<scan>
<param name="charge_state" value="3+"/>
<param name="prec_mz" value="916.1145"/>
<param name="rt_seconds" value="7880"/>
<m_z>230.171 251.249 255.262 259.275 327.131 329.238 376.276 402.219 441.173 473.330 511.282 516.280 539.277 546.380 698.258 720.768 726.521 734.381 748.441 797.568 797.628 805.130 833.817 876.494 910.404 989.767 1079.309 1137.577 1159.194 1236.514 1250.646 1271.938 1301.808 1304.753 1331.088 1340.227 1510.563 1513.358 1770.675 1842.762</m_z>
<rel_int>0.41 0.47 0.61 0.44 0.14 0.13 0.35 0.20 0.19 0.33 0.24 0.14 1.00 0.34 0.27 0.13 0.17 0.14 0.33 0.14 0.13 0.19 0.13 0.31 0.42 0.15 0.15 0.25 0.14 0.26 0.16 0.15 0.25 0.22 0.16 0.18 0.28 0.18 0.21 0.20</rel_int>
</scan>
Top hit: (+229.16)-DGHPC(+57.02)NPDNIFLC(+57.02)TGASDGIK(+229.16)
Estimated confidence: 99%
Could also be: -
Modified residues: a TMT 6/10/11-plex tag on the N-terminus, carbamidomethylation on C5, carbamidomethylation on C13 and a TMT 6/10/11-plex tag on K21; Calculated monoisotopic mass: 2745.3256 Da; Precursor error: -1.4 ppm; Cleavages seen: 8 of 20; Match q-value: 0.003; Source protein: alanine transaminase (MGAL_10B083291, A0A8B6CBI6); Location: 158-178; Organism: Mytilus galloprovincialis; Observed mass: 2745.322 Da
What each peak is: 539.277 b3, 910.404 b6, 230.171 intact tag, 376.276 y1, 546.380 y3, 748.441 y5, 876.494 y7, 698.258 int. PC(+57.02)NPDN, 1137.577 y9, 511.282 a3, 402.219 b2, 441.173 int. NPDN, 327.131 int. NPD

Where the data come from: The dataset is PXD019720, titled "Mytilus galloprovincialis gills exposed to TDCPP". The sample is from Mytilus galloprovincialis. Recorded for this sample: run type: fraction series; material: gills; mixed conditions: control, solvent control (acetone) and TDCPP 10 µg/L at 7 and 28 days; extract: high pH reversed-phase peptide fraction; fraction: fraction 4. Cleavage enzyme: trypsin. Instrument for these spectra: LTQ Orbitrap Elite.